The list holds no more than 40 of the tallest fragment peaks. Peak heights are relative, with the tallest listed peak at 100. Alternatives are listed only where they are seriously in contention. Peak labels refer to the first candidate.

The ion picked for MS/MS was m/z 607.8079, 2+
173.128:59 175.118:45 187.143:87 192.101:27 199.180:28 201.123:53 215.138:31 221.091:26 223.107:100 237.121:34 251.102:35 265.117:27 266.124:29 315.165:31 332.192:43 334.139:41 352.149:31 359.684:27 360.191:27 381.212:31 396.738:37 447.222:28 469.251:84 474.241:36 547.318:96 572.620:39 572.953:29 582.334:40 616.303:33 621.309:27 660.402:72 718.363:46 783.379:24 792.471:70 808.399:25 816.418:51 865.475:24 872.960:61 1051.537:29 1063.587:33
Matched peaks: 381.212 y3+ | 865.475 y8+ | 1051.537 y10+ | 221.091 b2+
Call: YGETNGLVFSK (confidence 90%)
Explained intensity: 7%
Order not fixed by the main ion series: T4-V8, F9-K11

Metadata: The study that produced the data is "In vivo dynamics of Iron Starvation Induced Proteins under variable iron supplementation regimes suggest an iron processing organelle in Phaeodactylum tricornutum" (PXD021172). The sample originates from Phaeodactylum tricornutum. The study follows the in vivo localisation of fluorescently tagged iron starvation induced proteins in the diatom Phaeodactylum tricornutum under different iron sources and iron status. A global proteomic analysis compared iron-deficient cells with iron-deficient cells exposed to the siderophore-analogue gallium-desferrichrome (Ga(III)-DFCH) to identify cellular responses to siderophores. Enzymatic digestion was performed using trypsin. MS instrument: Q Exactive Plus.